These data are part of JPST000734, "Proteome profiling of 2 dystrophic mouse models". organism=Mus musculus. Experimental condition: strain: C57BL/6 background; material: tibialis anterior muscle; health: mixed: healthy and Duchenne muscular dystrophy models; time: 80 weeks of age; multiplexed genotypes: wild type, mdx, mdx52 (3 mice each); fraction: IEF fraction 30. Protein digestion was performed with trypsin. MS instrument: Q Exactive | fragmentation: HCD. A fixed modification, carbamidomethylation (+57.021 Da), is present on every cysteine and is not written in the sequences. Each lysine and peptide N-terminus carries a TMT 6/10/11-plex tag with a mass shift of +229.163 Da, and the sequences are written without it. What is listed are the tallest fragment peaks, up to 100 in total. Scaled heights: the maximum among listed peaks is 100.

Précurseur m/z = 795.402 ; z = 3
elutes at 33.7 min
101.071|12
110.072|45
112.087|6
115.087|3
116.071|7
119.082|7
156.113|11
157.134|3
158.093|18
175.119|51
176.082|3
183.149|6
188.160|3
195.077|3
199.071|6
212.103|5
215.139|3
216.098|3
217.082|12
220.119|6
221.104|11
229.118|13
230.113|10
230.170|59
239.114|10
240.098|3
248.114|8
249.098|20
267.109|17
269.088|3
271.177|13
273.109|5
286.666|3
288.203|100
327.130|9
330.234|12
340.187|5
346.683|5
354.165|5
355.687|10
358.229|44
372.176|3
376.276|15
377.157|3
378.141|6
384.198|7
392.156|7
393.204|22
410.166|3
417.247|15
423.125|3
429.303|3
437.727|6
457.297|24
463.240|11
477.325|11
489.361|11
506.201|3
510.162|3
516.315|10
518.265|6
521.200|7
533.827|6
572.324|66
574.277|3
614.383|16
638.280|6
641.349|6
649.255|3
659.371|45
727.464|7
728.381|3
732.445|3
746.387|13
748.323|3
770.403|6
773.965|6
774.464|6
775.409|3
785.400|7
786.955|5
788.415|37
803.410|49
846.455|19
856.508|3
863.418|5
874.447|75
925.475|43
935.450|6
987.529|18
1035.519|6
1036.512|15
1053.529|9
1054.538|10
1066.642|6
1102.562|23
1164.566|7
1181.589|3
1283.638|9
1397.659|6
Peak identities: 175.119: y1 +R, 288.203: y2 +L, 417.247: y3 +E, 516.315: y4 +V, 659.371: y5 +E[Methyl], 788.415: y6 +E, 925.475: y7 +H, 463.240: y7++, 1053.529: y8 +Q, 1181.589: y9 +Q, 1397.659: y11 +DT, 358.229: b1 +Q, 457.297: b2 +V, 572.324: b3 +D, 746.387: b5 +SS, 803.410: b6 +G, 874.447: b7 +A, 987.529: b8 +I, 1102.562: b9 +D, 863.418: b14++, 158.093: y1-NH3, 271.177: y2-NH3, 770.403: y6-H2O, 1035.519: y8-H2O, 1036.512: y8-NH3, 518.265: y8-H2O++, 1164.566: y9-NH3, 641.349: b4-H2O, 728.381: b5-H2O, 785.400: b6-H2O, 330.234: a1, 429.303: a2, 846.455: a7, 199.071: internal-DT-H2O, 212.103: internal-TQ-H2O, 216.098: internal-SGA, 217.082: internal-DT, 229.118: internal-ID, 230.113: internal-TQ, 239.114: internal-HE-CO, 249.098: internal-HE-H2O, 267.109: internal-HE, 273.109: internal-EE[Methyl], 354.165: internal-EE[Methyl]V-H2O, 372.176: internal-EE[Methyl]V, 392.156: internal-HEE[Methyl]-H2O, 410.166: internal-HEE[Methyl], 101.071: imm(Q), 110.072: imm(H), 112.087: imm(R-NH3), 230.170: whole tag, 1054.538: y8 iso1
First choice: QVDSSGAIDTQQHEE[Methyl]VELR (very likely)
Calculated monoisotopic mass: 2383.1818 Da
Bonds covered: 17 of 18
From protein: Ankyrin-1 (Ank1, Q02357)
Position in protein: 1816-1834
Species: Mus musculus
Order not shown by the fragments: none